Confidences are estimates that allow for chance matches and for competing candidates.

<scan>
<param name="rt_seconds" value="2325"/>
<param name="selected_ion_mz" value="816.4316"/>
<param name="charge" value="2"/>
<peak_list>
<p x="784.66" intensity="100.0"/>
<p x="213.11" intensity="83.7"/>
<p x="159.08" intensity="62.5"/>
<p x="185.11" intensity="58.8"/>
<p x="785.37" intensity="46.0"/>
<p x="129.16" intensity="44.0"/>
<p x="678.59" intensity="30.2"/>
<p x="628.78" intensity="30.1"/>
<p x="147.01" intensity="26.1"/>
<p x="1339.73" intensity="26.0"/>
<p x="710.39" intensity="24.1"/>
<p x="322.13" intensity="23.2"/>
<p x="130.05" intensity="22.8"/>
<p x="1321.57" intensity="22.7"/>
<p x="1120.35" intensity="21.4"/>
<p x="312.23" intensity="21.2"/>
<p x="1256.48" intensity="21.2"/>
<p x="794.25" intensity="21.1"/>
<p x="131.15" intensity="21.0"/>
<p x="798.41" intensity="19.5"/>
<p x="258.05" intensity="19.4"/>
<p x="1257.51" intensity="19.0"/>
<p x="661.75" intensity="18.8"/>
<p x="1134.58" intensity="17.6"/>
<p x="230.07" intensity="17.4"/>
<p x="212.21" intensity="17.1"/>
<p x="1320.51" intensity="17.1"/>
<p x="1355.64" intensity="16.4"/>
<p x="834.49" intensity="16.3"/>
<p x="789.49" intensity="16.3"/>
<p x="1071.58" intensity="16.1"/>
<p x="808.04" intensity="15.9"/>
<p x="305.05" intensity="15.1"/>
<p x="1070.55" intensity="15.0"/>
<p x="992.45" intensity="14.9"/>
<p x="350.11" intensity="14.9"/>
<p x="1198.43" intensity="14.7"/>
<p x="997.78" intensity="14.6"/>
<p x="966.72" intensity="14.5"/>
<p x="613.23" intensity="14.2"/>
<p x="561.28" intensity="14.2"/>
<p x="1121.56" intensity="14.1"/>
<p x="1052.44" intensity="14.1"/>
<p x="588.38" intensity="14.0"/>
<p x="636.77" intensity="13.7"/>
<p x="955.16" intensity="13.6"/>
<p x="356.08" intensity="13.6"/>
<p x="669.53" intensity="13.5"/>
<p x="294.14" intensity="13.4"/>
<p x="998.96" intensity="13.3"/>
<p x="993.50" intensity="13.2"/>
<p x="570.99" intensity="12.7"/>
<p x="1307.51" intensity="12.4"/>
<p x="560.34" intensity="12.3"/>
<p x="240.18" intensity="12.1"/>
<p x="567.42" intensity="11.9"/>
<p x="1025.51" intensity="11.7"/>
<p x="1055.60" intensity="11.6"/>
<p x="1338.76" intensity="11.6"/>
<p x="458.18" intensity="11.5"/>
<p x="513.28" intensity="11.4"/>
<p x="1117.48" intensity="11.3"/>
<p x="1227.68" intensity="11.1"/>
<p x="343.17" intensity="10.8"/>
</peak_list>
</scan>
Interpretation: LVVWGEDRQAALM[Oxidation]K
Est. probability: 0.99
Theoretical neutral mass: 1630.8501 Da
Share of listed intensity explained: 29%
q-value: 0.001
Protein match: Methylcrotonoyl-CoA carboxylase subunit alpha, mitochondrial (mccc1.S, Q6GMB7)
Organism: Xenopus laevis
Precursor neutral mass: 1630.849 Da
Matched peaks:
* 147.01 = y1
* 294.14 = y2
* 1134.58 = y10
* 1320.51 = y11
* 710.39 = y12++
* 213.11 = b2
* 312.23 = b3
* 1338.76 = b12
* 129.16 = y1-H2O
* 1117.48 = y10-NH3
* 185.11 = a2
* 159.08 = imm(W)

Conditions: organism=Xenopus laevis. The sample: material: egg extract; extract: biotinylated H3.3 N-terminal tail peptide pull-down, streptavidin beads. Cleavage enzyme: trypsin. Acquisition: HCD on Orbitrap Fusion. MS2 resolution: low (0.5 m/z tolerance).